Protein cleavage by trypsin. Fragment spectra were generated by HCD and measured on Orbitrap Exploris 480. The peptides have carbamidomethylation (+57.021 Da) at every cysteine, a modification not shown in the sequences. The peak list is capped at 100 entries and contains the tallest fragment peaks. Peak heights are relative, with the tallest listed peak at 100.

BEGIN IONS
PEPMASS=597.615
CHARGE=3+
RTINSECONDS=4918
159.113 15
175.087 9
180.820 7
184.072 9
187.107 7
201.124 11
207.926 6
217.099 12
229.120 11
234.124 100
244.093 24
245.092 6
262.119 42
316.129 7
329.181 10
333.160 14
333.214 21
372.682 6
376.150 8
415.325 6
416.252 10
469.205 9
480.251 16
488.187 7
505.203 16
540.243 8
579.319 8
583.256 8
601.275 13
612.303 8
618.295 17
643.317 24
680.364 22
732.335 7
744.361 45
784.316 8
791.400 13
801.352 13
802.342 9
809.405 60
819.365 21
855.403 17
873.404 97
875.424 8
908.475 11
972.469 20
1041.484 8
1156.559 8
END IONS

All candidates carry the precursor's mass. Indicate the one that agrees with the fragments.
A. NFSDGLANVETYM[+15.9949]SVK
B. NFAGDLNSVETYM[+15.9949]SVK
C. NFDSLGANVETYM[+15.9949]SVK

B; NFAGDLNSVETYM[+15.9949]SVK. How many b and y ions does each candidate match? 9 for A, 13 for B and 9 for C.

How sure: 99%
Identified fragments:
m/z 159.113: int SV-CO
m/z 187.107: int SV
m/z 201.124: int DL-CO
m/z 229.120: int DL
m/z 234.124: a2
m/z 244.093: int AGD
m/z 245.092: b2-NH3
m/z 262.119: b2
m/z 316.129: b3-NH3
m/z 333.160: b3
m/z 333.214: y3
m/z 372.682: y6(2+)
m/z 416.252: y4-CH4SO
m/z 480.251: y4
m/z 505.203: b5
m/z 579.319: y5-CH4SO
m/z 618.295: b6
m/z 643.317: y5
m/z 680.364: y6-CH4SO
m/z 732.335: b7
m/z 744.361: y6
m/z 801.352: b8-H2O
m/z 802.342: b8-NH3
m/z 809.405: y7-CH4SO
m/z 819.365: b8
m/z 855.403: y7-H2O
m/z 873.404: y7
m/z 908.475: y8-CH4SO
m/z 972.469: y8
m/z 1041.484: y9-H2O